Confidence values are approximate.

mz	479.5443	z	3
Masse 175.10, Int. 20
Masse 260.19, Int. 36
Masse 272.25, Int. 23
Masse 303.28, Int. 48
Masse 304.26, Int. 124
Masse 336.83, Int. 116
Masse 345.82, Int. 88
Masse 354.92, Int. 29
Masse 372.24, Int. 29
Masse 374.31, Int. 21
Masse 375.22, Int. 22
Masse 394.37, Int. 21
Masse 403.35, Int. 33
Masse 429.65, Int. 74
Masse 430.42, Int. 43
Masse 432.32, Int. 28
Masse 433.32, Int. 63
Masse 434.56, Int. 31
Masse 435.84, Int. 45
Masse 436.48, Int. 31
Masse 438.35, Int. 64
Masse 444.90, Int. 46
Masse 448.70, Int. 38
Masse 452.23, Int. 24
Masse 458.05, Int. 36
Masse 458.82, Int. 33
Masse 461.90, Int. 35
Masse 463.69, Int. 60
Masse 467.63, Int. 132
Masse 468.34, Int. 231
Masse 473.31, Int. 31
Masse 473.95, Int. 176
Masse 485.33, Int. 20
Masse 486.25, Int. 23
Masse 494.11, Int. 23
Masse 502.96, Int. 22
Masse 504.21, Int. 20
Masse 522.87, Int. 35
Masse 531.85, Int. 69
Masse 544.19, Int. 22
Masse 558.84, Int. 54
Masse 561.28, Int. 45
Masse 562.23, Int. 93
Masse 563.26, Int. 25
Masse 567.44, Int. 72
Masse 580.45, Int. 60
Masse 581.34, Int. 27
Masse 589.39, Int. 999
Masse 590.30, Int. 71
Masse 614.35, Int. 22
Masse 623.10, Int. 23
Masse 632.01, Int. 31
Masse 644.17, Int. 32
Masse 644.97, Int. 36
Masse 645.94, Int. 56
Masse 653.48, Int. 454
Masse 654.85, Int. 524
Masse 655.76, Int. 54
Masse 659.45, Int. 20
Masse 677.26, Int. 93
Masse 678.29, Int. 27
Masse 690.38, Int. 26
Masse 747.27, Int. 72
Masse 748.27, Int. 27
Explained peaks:
- 260.19: b2
- 303.28: y2
- 336.83: y5-H2O^2+
- 345.82: y5^2+
- 375.22: b3
- 432.32: y3
- 467.63: y7^2+
- 473.95: parent-H2O^3+
- 561.28: y4
- 589.39: y9^2+
- 653.48: y10^2+
- 690.38: y5
- 747.27: b6
- 748.27: b6 iso1
Proposed peptides:
1. MKDEQDEEERK (confidence 85%)
Modifications: none | Cleavages seen: 8 of 10 | Order not shown by the fragments: Q5-D6, R10-K11

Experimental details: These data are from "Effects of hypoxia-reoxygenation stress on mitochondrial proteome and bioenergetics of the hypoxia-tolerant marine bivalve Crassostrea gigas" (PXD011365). This one is from Magallana gigas. Sample conditions: material: gill mitochondria; extract: phosphoprotein-enriched mitochondrial proteins. The enzyme used for digestion was trypsin. Fragment m/z values are accurate only to about 0.5.